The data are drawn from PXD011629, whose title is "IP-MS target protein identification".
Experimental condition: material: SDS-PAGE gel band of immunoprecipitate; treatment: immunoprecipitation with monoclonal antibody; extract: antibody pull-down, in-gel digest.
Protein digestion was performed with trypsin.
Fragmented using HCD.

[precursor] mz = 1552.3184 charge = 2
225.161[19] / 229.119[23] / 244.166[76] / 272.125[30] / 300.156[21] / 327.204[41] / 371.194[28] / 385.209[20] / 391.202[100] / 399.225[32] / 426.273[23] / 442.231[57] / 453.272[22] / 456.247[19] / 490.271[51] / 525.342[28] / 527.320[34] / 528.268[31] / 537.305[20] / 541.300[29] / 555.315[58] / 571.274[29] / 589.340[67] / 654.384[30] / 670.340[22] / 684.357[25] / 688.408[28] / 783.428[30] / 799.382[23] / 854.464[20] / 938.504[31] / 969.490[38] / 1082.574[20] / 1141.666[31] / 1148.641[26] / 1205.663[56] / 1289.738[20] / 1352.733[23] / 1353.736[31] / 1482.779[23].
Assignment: GLIDGVVEADLVEALQEFGPISYVVVM[Oxidation]PK - 99%
Chemical formula: C142H227N31O44S
Share of listed intensity explained: 82%
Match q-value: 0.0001
Source protein: Heterogeneous nuclear ribonucleoprotein L (HNRNPL, P14866)
Residues the ladder does not order: G1-D4, V12-E17, P20-I21, S22-Y23, P28-K29
Ion assignments: 391.202 (y3) | 244.166 (y2) | 589.340 (y5) | 555.315 (b6) | 442.231 (int(EALQ)) | 1205.663 (y11) | 490.271 (y4) | 327.204 (y3-CH4SO) | 969.490 (b10) | 527.320 (a6) | 399.225 (b4) | 938.504 (y8) | 1141.666 (y11-CH4SO) | 1353.736 (y12 13C) | 783.428 (b8) | 272.125 (int(DGV)) | 654.384 (b7) | 688.408 (y6) | 371.194 (int(LQE)) | 525.342 (y5-CH4SO) | 1148.641 (y10) | 229.119 (int(ID)) | 426.273 (y4-CH4SO) | 1352.733 (y12) | 300.156 (int(VEA)) | 385.209 (int(IDGV)) | 1082.574 (b11) | 854.464 (b9) | 537.305 (b6-H2O) | 456.247 (b5)